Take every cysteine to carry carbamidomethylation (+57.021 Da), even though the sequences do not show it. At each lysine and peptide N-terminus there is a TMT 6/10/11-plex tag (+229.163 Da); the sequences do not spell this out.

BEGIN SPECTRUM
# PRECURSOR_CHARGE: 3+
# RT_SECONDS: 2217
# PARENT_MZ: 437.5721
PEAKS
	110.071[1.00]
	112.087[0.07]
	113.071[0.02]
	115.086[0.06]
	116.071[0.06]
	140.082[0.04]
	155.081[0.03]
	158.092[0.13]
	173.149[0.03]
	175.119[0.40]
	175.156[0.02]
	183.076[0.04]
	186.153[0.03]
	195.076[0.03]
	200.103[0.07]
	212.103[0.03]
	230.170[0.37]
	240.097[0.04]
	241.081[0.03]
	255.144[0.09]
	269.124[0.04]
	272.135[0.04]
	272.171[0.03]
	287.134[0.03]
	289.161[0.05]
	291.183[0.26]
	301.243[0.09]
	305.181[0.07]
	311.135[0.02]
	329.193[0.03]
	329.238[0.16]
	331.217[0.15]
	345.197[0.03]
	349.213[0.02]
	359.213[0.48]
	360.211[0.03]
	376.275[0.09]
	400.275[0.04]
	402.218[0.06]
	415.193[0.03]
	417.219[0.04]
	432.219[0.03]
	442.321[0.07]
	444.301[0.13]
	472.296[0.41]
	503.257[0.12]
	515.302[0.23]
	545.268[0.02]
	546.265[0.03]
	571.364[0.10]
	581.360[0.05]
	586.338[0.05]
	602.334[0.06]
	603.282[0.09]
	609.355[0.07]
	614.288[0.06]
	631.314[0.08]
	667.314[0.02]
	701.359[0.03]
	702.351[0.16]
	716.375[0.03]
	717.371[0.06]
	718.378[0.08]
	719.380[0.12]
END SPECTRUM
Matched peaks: imm(H) at 110.071 | b(1) at 359.213 | b(2) at 472.296 | y(1) at 175.119 | cleaved tag at 230.170 | y(6) at 702.351 | a(1) at 331.217 | a(2) at 444.301 | y(1)-NH3 at 158.092 | y(4) at 503.257 | y(5) at 631.314 | b(3)++ at 305.181 | imm(R-NH3) at 112.087 | int. AQ at 200.103 | b(3) at 609.355 | y(5)-NH3 at 614.288 | a(3) at 581.360 | y(2)-NH3 at 287.134 | y(3)-NH3 at 415.193 | y(3) at 432.219
Potential peptides:
#1 ELHAQAQER [99%]
Modifications: only the fixed ones
Molecular formula: C52[13C]4H92N17[15N]O18
Monoisotopic mass: 1309.6942 Da
Explained intensity: 60%
Backbone bonds with an ion: 7 of 8
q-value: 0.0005
Taxon: Homo sapiens
Stretches of unproven order: Q7-E8

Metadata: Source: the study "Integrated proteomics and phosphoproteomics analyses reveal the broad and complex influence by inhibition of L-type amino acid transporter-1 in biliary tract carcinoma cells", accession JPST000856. The origin of the sample is Homo sapiens. The sample: strain: KKU-055; material: biliary tract cancer cells; extract: whole proteome. Proteins were cut into peptides with trypsin. Instrument for these spectra: Q Exactive.